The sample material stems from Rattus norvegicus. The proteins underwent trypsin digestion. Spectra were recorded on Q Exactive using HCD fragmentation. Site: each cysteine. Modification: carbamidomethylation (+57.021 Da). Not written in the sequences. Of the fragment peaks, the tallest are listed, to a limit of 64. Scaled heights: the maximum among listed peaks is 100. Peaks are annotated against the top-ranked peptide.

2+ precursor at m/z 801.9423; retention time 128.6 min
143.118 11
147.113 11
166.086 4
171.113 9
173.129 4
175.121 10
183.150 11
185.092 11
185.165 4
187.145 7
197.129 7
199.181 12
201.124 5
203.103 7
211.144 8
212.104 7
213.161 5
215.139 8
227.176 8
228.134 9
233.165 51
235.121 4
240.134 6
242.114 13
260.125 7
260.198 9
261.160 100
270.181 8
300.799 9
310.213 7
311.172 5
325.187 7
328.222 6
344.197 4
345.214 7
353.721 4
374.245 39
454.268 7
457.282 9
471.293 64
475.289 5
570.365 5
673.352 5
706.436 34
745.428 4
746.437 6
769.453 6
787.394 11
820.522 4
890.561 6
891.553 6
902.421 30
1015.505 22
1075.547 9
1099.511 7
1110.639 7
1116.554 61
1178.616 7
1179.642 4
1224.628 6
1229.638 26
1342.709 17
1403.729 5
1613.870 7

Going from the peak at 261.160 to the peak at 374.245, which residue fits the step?
They sit 113.085 apart, and that matches leucine or isoleucine (L/I) (residue mass 113.084).

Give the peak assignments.
261.160 (b2) | 471.293 (y4) | 1116.554 (y10) | 233.165 (a2) | 374.245 (b3) | 902.421 (y8) | 1229.638 (b11) | 1015.505 (y9) | 1342.709 (y12) | 199.181 (int. LI-CO) | 147.113 (y1) | 787.394 (y7) | 228.134 (int. NL) | 260.198 (y2) | 227.176 (int. LI) | 215.139 (int. IT) | 325.187 (int. PNL) | 187.145 (int. IT-CO) | 197.129 (int. IT-H2O) | 454.268 (y4-NH3) | 310.213 (int. LIT-H2O) | 212.104 (int. PN) | 328.222 (int. LIT) | 475.289 (int. FLIT) | 570.365 (b5-H2O) | 673.352 (y6)

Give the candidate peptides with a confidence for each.
IFLITLDNSDPNLK (prob. 99%)

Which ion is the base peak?
Peak m/z 261.160 -> b2: the first 2 residues (IF), charge 1+.

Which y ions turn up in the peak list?
y1, y2, y4, y6, y7, y8, y9, y10 and y12.